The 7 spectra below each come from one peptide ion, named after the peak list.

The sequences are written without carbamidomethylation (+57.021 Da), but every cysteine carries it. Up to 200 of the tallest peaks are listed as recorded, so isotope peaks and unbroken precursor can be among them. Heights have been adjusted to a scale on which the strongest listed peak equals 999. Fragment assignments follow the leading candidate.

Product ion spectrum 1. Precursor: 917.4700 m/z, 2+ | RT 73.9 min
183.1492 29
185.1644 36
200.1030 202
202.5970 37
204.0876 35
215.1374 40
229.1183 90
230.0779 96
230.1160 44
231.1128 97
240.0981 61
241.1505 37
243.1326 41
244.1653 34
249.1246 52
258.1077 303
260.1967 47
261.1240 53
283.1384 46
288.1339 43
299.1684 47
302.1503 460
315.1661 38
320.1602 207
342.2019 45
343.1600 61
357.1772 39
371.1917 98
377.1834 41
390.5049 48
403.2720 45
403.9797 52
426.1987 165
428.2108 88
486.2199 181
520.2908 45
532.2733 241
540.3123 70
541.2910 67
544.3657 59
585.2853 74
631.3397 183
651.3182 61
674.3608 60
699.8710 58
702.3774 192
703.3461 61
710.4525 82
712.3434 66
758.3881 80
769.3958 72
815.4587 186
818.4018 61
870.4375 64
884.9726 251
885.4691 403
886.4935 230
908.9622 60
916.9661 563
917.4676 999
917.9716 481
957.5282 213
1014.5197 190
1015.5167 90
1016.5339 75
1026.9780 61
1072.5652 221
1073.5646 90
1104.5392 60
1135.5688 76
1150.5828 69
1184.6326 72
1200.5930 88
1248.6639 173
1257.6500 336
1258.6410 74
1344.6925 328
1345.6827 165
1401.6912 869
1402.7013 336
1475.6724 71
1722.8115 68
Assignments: 532.2733 -> y4+ | 631.3397 -> y5+ +V | 702.3774 -> y6+ +A | 815.4587 -> y7+ +L | 886.4935 -> y8+ +A | 957.5282 -> y9+ +A | 1072.5652 -> y10+ +D | 1257.6500 -> y12+ +GQ | 1344.6925 -> y13+ +S | 1401.6912 -> y14+ +G | 249.1246 -> b2+ +FT | 320.1602 -> b3+ +A | 231.1128 -> b2-H2O+ | 302.1503 -> b3-H2O+ | 908.9622 -> prec-NH3++ | 917.4676 -> prec++ | 215.1374 -> int LE-CO | 243.1326 -> int LE | 258.1077 -> int DAA | 315.1661 -> int LGSG | 342.2019 -> int VLE | 371.1917 -> int DAAL | 917.9716 -> prec++ isotope | 1073.5646 -> y10+ isotope | 1402.7013 -> y14+ isotope
Ranking:
1. FTALGSGQDAALAVLEDR - 99%
Chemical formula: C79H128N22O28
Calculated monoisotopic mass: 1832.9268 Da
Source protein: Proteasome subunit beta type-10 (PSMB10, P40306)
Neutral mass: 1832.925 Da

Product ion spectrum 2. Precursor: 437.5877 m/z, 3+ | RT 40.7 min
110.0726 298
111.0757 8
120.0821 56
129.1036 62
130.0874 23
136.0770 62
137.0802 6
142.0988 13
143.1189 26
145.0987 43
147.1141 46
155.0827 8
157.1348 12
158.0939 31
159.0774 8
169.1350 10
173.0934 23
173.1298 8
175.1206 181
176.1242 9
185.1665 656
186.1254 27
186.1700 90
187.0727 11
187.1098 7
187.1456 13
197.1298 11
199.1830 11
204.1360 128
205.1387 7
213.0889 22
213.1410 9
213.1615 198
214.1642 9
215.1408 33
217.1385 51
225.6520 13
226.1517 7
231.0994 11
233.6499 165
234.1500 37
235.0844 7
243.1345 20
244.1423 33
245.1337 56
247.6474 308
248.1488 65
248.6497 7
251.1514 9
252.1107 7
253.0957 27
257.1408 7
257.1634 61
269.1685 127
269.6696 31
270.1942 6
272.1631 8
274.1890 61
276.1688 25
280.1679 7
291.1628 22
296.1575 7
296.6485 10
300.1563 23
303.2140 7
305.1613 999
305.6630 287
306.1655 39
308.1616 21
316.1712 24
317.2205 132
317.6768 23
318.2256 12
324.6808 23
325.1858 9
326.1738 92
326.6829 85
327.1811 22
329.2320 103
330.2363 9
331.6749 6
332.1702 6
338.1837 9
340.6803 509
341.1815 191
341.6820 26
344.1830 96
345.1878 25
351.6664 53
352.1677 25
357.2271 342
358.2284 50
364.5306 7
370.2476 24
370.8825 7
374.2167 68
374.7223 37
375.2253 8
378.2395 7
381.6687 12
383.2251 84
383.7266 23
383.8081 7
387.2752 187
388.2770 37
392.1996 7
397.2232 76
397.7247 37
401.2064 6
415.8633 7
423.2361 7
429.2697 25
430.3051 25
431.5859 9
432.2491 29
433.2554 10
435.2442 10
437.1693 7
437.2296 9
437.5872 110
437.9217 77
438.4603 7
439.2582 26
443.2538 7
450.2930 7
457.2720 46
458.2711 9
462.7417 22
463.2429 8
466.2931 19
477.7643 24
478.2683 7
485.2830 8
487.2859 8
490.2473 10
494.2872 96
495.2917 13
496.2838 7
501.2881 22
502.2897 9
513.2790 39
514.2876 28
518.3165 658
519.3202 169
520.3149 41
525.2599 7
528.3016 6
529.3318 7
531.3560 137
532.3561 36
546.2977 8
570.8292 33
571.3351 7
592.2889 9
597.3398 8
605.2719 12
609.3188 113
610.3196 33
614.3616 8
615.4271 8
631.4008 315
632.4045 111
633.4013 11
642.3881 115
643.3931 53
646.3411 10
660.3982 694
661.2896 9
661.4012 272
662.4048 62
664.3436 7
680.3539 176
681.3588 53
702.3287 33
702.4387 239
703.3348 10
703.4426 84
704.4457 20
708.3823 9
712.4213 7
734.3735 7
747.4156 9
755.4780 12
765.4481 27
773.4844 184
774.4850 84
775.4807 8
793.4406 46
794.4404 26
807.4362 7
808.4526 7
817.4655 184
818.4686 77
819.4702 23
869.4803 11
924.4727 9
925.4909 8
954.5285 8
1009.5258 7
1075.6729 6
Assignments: 175.1206 -> y1+ +R | 274.1890 -> y2+ +V | 387.2752 -> y3+ +I | 518.3165 -> y4+ +M | 631.4008 -> y5+ +I | 702.4387 -> y6+ +A | 817.4655 -> y7+ +D | 954.5285 -> y8+ +H | 477.7643 -> y8++ | 244.1423 -> b2+ +RS | 357.2271 -> b3+ +L | 494.2872 -> b4+ +H | 247.6474 -> b4++ | 609.3188 -> b5+ +D | 305.1613 -> b5++ | 680.3539 -> b6+ +A | 340.6803 -> b6++ | 793.4406 -> b7+ +I | 397.2232 -> b7++ | 924.4727 -> b8+ +M | 462.7417 -> b8++ | 158.0939 -> y1-NH3+ | 257.1634 -> y2-NH3+ | 370.2476 -> y3-NH3+ | 501.2881 -> y4-NH3+ | 251.1514 -> y4-NH3++ | 592.2889 -> b5-NH3+ | 296.1575 -> b5-H2O++ | 296.6485 -> b5-NH3++ | 331.6749 -> b6-H2O++ | 332.1702 -> b6-NH3++ | 329.2320 -> a3+ | 466.2931 -> a4+ | 765.4481 -> a7+ | 431.5859 -> prec-H2O+++ | 437.5872 -> prec+++ | 159.0774 -> int DA-CO | 185.1665 -> int IV-CO | 187.0727 -> int DA | 213.1615 -> int IV | 217.1385 -> int IM-CO | 245.1337 -> int IM | 253.0957 -> int HD | 300.1563 -> int DAI | 316.1712 -> int AIM | 338.1837 -> int SLH | 110.0726 -> imm. H | 111.0757 -> imm. H isotope | 176.1242 -> y1+ isotope | 186.1700 -> int IV-CO isotope | 214.1642 -> int IV isotope | 248.1488 -> b4++ isotope | 248.6497 -> b4++ 2nd isotope | 305.6630 -> b5++ isotope | 306.1655 -> b5++ 2nd isotope | 330.2363 -> a3+ isotope | 341.1815 -> b6++ isotope | 341.6820 -> b6++ 2nd isotope | 358.2284 -> b3+ isotope | 388.2770 -> y3+ isotope | 397.7247 -> b7++ isotope | 437.9217 -> prec+++ isotope | 463.2429 -> b8++ isotope | 478.2683 -> y8++ isotope | 495.2917 -> b4+ isotope | 502.2897 -> y4-NH3+ isotope | 519.3202 -> y4+ isotope | 610.3196 -> b5+ isotope | 632.4045 -> y5+ isotope | 681.3588 -> b6+ isotope | 703.4426 -> y6+ isotope | 704.4457 -> y6+ 2nd isotope | 794.4404 -> b7+ isotope | 818.4686 -> y7+ isotope | 819.4702 -> y7+ 2nd isotope
Ranking:
1. RSLHDAIMIVR - 99%
Chemical formula: C56H99N19O15S
Calculated monoisotopic mass: 1309.7289 Da
Source protein: T-complex protein 1 subunit eta (CCT7, Q99832)
Neutral mass: 1309.741 Da

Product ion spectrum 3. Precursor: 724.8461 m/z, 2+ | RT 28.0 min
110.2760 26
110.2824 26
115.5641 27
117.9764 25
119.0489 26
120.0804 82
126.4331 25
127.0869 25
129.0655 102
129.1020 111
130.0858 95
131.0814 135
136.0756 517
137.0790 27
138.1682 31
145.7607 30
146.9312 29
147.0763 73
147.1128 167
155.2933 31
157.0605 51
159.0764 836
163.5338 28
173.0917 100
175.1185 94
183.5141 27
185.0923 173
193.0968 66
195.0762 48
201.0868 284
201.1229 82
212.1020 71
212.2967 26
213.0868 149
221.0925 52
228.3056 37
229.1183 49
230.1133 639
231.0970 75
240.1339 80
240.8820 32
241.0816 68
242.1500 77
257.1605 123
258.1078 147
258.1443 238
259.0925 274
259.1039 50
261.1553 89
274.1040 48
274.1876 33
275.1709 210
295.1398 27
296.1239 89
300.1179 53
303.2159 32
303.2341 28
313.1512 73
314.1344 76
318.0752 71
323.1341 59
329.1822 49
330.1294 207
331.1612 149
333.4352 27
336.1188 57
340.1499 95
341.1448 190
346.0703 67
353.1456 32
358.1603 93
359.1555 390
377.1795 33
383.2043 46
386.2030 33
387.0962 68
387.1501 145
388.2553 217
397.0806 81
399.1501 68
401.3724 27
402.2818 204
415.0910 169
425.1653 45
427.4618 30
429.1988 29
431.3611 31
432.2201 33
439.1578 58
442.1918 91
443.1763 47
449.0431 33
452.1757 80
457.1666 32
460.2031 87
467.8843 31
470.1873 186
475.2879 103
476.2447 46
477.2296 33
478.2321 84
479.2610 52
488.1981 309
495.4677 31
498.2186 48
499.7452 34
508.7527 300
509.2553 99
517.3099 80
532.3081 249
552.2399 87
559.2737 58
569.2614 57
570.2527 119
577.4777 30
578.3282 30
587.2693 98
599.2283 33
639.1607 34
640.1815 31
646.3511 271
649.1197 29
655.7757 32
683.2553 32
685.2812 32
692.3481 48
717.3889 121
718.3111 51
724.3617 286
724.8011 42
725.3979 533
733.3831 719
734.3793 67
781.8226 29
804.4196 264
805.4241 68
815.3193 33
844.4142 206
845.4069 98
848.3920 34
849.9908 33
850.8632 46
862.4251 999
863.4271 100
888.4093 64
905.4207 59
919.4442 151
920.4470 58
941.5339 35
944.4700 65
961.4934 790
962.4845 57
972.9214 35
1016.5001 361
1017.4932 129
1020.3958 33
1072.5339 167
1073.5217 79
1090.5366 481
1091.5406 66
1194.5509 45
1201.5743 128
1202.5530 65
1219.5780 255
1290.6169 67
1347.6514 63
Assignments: 147.1128 -> y1+ +K | 275.1709 -> y2+ +Q | 388.2553 -> y3+ +L | 475.2879 -> y4+ +S | 532.3081 -> y5+ +G | 646.3511 -> y6+ +N | 733.3831 -> y7+ +S | 862.4251 -> y8+ +E | 961.4934 -> y9+ +V | 1090.5366 -> y10+ +E | 1219.5780 -> y11+ +E | 1290.6169 -> y12+ +A | 159.0764 -> b2+ +TG | 230.1133 -> b3+ +A | 359.1555 -> b4+ +E | 488.1981 -> b5+ +E | 587.2693 -> b6+ +V | 129.1020 -> y1-H2O+ | 130.0858 -> y1-NH3+ | 257.1605 -> y2-H2O+ | 258.1443 -> y2-NH3+ | 844.4142 -> y8-H2O+ | 845.4069 -> y8-NH3+ | 944.4700 -> y9-NH3+ | 1072.5339 -> y10-H2O+ | 1201.5743 -> y11-H2O+ | 1202.5530 -> y11-NH3+ | 212.1020 -> b3-H2O+ | 341.1448 -> b4-H2O+ | 470.1873 -> b5-H2O+ | 569.2614 -> b6-H2O+ | 131.0814 -> a2+ | 331.1612 -> a4+ | 460.2031 -> a5+ | 559.2737 -> a6+ | 129.0655 -> int GA | 173.0917 -> int AE-CO | 201.0868 -> int AE | 201.1229 -> int SL | 229.1183 -> int EV | 231.0970 -> int EE-CO | 241.0816 -> int EE-H2O | 242.1500 -> int LQ | 258.1078 -> int GAE | 259.0925 -> int EE | 259.1039 -> int SNG | 329.1822 -> int SLQ | 330.1294 -> int AEE | 340.1499 -> int EEV-H2O | 358.1603 -> int EEV | 386.2030 -> int GSLQ | 387.1501 -> int GAEE | 429.1988 -> int AEEV | 863.4271 -> y8+ isotope | 1091.5406 -> y10+ isotope
Ranking:
1. TGAEEVESNGSLQK - 99%
Chemical formula: C58H97N17O26
Calculated monoisotopic mass: 1447.6791 Da
Source protein: Calpain-2 catalytic subunit (CAPN2, P17655)
Neutral mass: 1447.678 Da

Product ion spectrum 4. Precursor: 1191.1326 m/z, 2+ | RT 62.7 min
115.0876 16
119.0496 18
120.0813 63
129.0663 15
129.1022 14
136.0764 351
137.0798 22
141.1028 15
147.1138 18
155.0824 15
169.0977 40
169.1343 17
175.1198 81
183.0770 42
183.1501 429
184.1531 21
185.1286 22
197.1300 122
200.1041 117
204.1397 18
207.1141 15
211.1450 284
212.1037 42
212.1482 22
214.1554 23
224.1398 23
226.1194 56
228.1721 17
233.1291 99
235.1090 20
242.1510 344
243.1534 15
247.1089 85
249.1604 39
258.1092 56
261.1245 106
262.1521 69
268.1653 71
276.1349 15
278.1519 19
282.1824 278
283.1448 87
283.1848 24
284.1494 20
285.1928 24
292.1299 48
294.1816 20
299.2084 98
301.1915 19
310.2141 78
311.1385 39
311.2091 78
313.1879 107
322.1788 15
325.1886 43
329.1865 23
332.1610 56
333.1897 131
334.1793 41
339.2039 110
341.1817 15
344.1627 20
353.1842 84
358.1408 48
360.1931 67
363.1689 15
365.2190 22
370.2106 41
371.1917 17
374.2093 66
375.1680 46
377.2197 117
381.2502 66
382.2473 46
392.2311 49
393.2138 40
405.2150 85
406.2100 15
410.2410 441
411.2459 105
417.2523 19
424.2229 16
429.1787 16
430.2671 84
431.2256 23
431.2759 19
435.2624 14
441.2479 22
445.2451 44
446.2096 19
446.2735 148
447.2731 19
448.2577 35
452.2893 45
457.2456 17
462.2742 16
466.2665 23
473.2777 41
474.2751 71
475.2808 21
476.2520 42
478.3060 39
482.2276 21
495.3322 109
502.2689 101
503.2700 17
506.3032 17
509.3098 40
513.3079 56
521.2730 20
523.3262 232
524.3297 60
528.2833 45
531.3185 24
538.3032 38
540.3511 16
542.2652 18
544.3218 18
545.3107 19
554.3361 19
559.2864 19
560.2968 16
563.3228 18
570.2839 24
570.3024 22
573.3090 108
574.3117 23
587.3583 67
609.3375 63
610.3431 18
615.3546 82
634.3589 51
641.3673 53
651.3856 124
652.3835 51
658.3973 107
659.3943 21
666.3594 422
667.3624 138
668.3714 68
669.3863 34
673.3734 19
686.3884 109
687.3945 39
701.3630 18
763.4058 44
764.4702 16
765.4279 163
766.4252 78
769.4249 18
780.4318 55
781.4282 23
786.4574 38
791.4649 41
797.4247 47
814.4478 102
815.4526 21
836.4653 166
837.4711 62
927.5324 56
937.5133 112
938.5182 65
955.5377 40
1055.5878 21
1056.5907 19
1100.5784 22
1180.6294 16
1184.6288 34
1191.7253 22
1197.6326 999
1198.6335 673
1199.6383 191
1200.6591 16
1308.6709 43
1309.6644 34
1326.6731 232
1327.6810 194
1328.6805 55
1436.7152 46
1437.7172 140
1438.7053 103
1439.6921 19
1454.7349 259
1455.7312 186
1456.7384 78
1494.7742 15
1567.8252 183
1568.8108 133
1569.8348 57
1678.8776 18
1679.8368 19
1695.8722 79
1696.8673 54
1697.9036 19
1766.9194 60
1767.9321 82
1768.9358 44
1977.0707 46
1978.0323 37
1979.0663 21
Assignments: 175.1198 -> y1+ +R | 262.1521 -> y2+ +S | 333.1897 -> y3+ +A | 446.2735 -> y4+ +L | 609.3375 -> y5+ +Y | 666.3594 -> y6+ +G | 765.4279 -> y7+ +V | 836.4653 -> y8+ +A | 937.5133 -> y9+ +T | 1100.5784 -> y10+ +Y | 1197.6326 -> y11+ +P | 1326.6731 -> y12+ +E | 1454.7349 -> y13+ +Q | 1567.8252 -> y14+ +I | 1695.8722 -> y15+ +Q | 1766.9194 -> y16+ +A | 129.0663 -> b2+ +AG | 242.1510 -> b3+ +I | 405.2150 -> b4+ +Y | 502.2689 -> b5+ +P | 615.3546 -> b6+ +I | 686.3884 -> b7+ +A | 814.4478 -> b8+ +Q | 927.5324 -> b9+ +I | 1055.5878 -> b10+ +Q | 1184.6288 -> b11+ +E | 1308.6709 -> y12-H2O+ | 1436.7152 -> y13-H2O+ | 1437.7172 -> y13-NH3+ | 224.1398 -> b3-H2O+ | 797.4247 -> b8-NH3+ | 1697.9036 -> b16-H2O+ | 214.1554 -> a3+ | 377.2197 -> a4+ | 474.2751 -> a5+ | 587.3583 -> a6+ | 658.3973 -> a7+ | 786.4574 -> a8+ | 183.1501 -> int PI-CO | 185.1286 -> int IA | 200.1041 -> int AQ | 211.1450 -> int PI | 233.1291 -> int YP-CO | 258.1092 -> int QE | 261.1245 -> int YP | 282.1824 -> int PIA | 313.1879 -> int IAQ | 334.1793 -> int GIY | 353.1842 -> int IQE-H2O | 370.2106 -> int QIQ | 371.1917 -> int IQE | 374.2093 -> int IYP | 410.2410 -> int PIAQ | 441.2479 -> int AQIQ | 445.2451 -> int YPIA | 523.3262 -> int PIAQI | 651.3856 -> int PIAQIQ | 136.0764 -> imm. Y | 137.0798 -> imm. Y isotope | 184.1531 -> int PI-CO isotope | 212.1482 -> int PI isotope | 243.1534 -> b3+ isotope | 283.1848 -> int PIA isotope | 411.2459 -> int PIAQ isotope | 447.2731 -> y4+ isotope | 475.2808 -> a5+ isotope | 503.2700 -> b5+ isotope | 524.3297 -> int PIAQI isotope | 610.3431 -> y5+ isotope | 652.3835 -> int PIAQIQ isotope | 667.3624 -> y6+ isotope | 668.3714 -> y6+ 2nd isotope | 687.3945 -> b7+ isotope | 766.4252 -> y7+ isotope | 815.4526 -> b8+ isotope | 837.4711 -> y8+ isotope | 938.5182 -> y9+ isotope | 1056.5907 -> b10+ isotope | 1198.6335 -> y11+ isotope | 1199.6383 -> y11+ 2nd isotope | 1309.6644 -> y12-H2O+ isotope | 1327.6810 -> y12+ isotope | 1328.6805 -> y12+ 2nd isotope | 1455.7312 -> y13+ isotope | 1456.7384 -> y13+ 2nd isotope | 1696.8673 -> y15+ isotope | 1767.9321 -> y16+ isotope | 1768.9358 -> y16+ 2nd isotope
Ranking:
1. AGIYPIAQIQEPYTAVGYLASR - 99%
Chemical formula: C110H169N27O32
Calculated monoisotopic mass: 2380.2427 Da
Source protein: Guanine nucleotide-binding protein-like 1 (GNL1, P36915)
Neutral mass: 2380.251 Da

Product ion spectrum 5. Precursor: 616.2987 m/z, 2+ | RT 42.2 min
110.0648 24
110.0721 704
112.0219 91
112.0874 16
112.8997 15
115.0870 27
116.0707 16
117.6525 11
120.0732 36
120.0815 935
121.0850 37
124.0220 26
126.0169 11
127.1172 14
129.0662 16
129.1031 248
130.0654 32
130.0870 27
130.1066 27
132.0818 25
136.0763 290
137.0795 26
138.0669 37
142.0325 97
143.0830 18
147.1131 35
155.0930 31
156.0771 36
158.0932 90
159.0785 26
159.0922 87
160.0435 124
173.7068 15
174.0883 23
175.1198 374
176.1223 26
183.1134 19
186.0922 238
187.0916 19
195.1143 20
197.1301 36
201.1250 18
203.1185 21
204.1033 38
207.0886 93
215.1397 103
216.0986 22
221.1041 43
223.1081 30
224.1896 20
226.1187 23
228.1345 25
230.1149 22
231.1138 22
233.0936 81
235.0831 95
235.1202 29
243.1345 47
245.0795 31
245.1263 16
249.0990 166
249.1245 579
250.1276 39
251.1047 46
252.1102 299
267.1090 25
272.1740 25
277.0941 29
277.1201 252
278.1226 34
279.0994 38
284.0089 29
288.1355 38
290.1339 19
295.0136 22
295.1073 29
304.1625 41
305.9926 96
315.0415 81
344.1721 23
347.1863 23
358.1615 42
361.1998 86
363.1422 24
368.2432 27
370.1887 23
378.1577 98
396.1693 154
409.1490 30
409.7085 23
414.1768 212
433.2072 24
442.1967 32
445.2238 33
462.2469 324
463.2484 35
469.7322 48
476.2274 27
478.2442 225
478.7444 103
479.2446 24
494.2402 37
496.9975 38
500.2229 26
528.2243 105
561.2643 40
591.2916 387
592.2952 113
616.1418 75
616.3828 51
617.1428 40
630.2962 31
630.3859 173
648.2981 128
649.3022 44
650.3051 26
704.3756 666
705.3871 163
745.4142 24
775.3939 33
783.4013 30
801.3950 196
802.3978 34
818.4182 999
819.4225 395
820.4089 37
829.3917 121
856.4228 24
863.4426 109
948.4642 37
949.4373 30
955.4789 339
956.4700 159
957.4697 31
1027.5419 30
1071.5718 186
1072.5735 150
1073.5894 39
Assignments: 175.1198 -> y1+ +R | 361.1998 -> y2+ +W | 462.2469 -> y3+ +T | 591.2916 -> y4+ +E | 704.3756 -> y5+ +L | 818.4182 -> y6+ +N | 409.7085 -> y6++ | 955.4789 -> y7+ +H | 478.2442 -> y7++ | 277.1201 -> b2+ +FE | 414.1768 -> b3+ +H | 528.2243 -> b4+ +N | 158.0932 -> y1-NH3+ | 344.1721 -> y2-NH3+ | 445.2238 -> y3-NH3+ | 801.3950 -> y6-NH3+ | 469.7322 -> y7-NH3++ | 396.1693 -> b3-H2O+ | 249.1245 -> a2+ | 215.1397 -> int LE-CO | 228.1345 -> int NL | 243.1345 -> int LE | 249.0990 -> int EH-H2O | 252.1102 -> int HN | 267.1090 -> int EH | 288.1355 -> int TW | 494.2402 -> int EHNL | 110.0721 -> imm. H | 112.0874 -> imm. R-NH3 | 120.0815 -> imm. F | 159.0922 -> imm. W | 121.0850 -> imm. F isotope | 176.1223 -> y1+ isotope | 250.1276 -> a2+ isotope | 278.1226 -> b2+ isotope | 463.2484 -> y3+ isotope | 478.7444 -> y7++ isotope | 479.2446 -> y7++ 2nd isotope | 592.2952 -> y4+ isotope | 802.3978 -> y6-NH3+ isotope | 819.4225 -> y6+ isotope
Ranking:
1. FEHNLETWR - 99%
Chemical formula: C56H78N16O16
Calculated monoisotopic mass: 1230.5782 Da
Source protein: Guanine nucleotide-binding protein-like 1 (GNL1, P36915)
Neutral mass: 1230.583 Da

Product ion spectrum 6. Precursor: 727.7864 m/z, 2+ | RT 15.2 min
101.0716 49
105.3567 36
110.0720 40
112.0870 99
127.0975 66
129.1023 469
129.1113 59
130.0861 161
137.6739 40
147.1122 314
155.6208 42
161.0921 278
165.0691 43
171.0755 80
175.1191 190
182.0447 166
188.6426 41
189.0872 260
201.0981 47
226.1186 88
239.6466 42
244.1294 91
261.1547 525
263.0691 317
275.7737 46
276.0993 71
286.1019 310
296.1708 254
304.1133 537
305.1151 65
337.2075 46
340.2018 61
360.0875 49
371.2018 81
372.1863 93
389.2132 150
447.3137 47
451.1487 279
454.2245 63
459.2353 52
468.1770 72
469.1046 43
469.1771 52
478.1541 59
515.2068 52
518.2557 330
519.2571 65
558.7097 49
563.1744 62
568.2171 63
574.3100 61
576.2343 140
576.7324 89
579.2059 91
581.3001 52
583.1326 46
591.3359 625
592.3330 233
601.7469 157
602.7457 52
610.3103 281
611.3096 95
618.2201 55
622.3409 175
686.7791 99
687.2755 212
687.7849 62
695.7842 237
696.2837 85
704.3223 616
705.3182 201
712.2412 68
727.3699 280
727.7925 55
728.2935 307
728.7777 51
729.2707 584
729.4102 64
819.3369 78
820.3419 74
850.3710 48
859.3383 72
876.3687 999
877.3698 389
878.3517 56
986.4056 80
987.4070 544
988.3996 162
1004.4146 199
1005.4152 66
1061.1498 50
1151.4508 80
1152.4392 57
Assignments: 147.1122 -> y1+ +K | 261.1547 -> y2+ +N | 389.2132 -> y3+ +Q | 518.2557 -> y4+ +E | 704.3223 -> y6+ +GE | 819.3369 -> y7+ +D | 876.3687 -> y8+ +G | 1004.4146 -> y9+ +Q | 1151.4508 -> y10+ +M[Oxidation] | 576.2343 -> y10++ | 189.0872 -> b2+ +TS | 304.1133 -> b3+ +D | 451.1487 -> b4+ +M[Oxidation] | 579.2059 -> b5+ +Q | 129.1023 -> y1-H2O+ | 130.0861 -> y1-NH3+ | 244.1294 -> y2-NH3+ | 371.2018 -> y3-H2O+ | 372.1863 -> y3-NH3+ | 859.3383 -> y8-NH3+ | 986.4056 -> y9-H2O+ | 987.4070 -> y9-NH3+ | 171.0755 -> b2-H2O+ | 286.1019 -> b3-H2O+ | 515.2068 -> b5-CH4SO+ | 618.2201 -> b6-H2O+ | 161.0921 -> a2+ | 695.7842 -> prec-CH4SO++ | 263.0691 -> int DM[Oxidation] | 276.0993 -> int M[Oxidation]Q | 101.0716 -> imm. Q | 305.1151 -> b3+ isotope | 519.2571 -> y4+ isotope | 576.7324 -> y10++ isotope | 696.2837 -> prec-CH4SO++ isotope | 820.3419 -> y7+ isotope | 877.3698 -> y8+ isotope | 1005.4152 -> y9+ isotope
Ranking:
1. TSDM[Oxidation]QGDGEEQNK - 99%
Chemical formula: C54H87N17O28S
Calculated monoisotopic mass: 1453.5627 Da
Source protein: 14-3-3 protein epsilon (YWHAE, P62258)
Neutral mass: 1453.558 Da

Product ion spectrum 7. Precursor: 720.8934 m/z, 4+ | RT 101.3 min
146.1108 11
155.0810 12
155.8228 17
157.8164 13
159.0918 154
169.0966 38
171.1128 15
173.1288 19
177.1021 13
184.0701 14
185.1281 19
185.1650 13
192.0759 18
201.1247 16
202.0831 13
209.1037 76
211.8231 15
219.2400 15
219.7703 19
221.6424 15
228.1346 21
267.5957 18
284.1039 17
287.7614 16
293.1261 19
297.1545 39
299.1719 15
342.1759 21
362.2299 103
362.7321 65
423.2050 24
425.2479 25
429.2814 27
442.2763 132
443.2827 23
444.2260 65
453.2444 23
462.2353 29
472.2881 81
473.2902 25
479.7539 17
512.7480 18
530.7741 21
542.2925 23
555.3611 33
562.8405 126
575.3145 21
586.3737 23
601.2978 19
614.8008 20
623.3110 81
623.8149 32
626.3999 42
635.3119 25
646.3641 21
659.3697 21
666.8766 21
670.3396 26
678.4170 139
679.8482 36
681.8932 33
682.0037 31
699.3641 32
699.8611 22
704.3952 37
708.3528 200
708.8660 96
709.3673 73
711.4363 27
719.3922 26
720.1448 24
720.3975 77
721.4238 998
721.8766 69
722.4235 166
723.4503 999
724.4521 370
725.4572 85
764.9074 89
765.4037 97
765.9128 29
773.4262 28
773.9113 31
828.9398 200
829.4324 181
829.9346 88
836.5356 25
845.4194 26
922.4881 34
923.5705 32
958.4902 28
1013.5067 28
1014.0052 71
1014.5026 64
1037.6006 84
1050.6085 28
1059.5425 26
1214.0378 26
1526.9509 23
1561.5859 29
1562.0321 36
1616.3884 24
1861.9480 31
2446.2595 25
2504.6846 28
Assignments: 442.2763 -> y4+ | 221.6424 -> y4++ | 555.3611 -> y5+ +L | 626.3999 -> y6+ +A | 723.4503 -> y7+ +P | 362.2299 -> y7++ | 836.5356 -> y8+ +L | 923.5705 -> y9+ +S | 1037.6006 -> y10+ +N | 209.1037 -> b2+ +AH | 708.3528 -> b7+ | 423.2050 -> b8++ +H | 958.4902 -> b9+ +L | 479.7539 -> b9++ | 1059.5425 -> b10+ +T | 623.3110 -> b11++ +W | 679.8482 -> b12++ +L | 764.9074 -> b14++ +GL | 828.9398 -> b15++ +Q | 682.0037 -> b18+++ +WNS | 425.2479 -> y4-NH3+ | 614.8008 -> b11-NH3++ | 699.3641 -> b13-H2O++ | 1013.5067 -> b18-H2O++ | 1014.0052 -> b18-NH3++ | 155.0810 -> int PG | 169.0966 -> int PA | 171.1128 -> int LG | 173.1288 -> int SL-CO | 184.0701 -> int NS-H2O | 185.1281 -> int AL | 201.1247 -> int SL | 202.0831 -> int NS | 299.1719 -> int GLQ | 159.0918 -> imm. W | 362.7321 -> y7++ isotope | 443.2827 -> y4+ isotope | 623.8149 -> b11++ isotope | 699.8611 -> b13-H2O++ isotope | 724.4521 -> y7+ isotope | 725.4572 -> y7+ 2nd isotope | 765.4037 -> b14++ isotope | 1014.5026 -> b18-NH3++ isotope
Ranking:
1. AHNGSLQHLTWLGLQWNSLPALPGIR isolated at M+1 - 90%
Chemical formula: C132H203N39O34
Calculated monoisotopic mass: 2878.5355 Da
Neutral mass: 2879.544 Da (M+1 peak)

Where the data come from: Derived from Homo sapiens. Fragmentation was carried out by HCD.